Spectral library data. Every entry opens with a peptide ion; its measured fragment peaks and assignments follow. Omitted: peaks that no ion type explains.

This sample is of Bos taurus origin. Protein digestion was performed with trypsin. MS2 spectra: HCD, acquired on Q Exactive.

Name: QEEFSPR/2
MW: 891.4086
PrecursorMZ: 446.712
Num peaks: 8
175.119 60 y1
240.098 24 b2-H2O
241.081 37 b2-NH3
272.171 37 y2
359.204 47 y3
437.705 100 prec-H2O^2+
506.274 37 y4
635.316 50 y5
Confidence: 99%

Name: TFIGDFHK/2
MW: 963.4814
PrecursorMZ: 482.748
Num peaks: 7
147.113 18 y1
221.128 100 a2
249.123 35 b2
284.172 12 y2
431.239 11 y3
603.289 34 y5
716.372 55 y6
Confidence: 99%